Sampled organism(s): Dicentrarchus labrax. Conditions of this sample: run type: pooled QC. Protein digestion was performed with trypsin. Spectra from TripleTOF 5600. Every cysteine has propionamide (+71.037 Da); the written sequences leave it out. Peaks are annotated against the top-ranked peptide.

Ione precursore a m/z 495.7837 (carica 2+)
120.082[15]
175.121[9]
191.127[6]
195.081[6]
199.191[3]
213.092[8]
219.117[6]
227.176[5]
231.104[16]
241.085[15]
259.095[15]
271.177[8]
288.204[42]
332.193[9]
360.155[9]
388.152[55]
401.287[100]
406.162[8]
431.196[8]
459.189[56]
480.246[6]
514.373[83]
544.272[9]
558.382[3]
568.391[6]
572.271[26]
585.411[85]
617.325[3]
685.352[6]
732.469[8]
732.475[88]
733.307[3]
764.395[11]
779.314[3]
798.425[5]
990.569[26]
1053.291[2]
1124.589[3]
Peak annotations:
  175.12 y1
  288.20 y2
  401.29 y3
  514.37 y4
  585.41 y5
  732.48 y6
  259.10 b2
  406.16 b3
  271.18 y2-17
  568.39 y5-17
  241.09 b2-18
  388.15 b3-18
  459.19 b4-18
  572.27 b5-18
  685.35 b6-18
  990.57 p
  227.18 int. LI
  120.08 imm F
Interpretation: EEFALIIR
Chance of being right: 0.99
Modifications: none | Precursor mass error: -1.7 ppm | Bond coverage: 6 of 7 | From protein: Troponin C, skeletal muscle (tnnc2.2, A0A8C4NRD4) | Taxon: Dicentrarchus labrax | Stretches of unproven order: none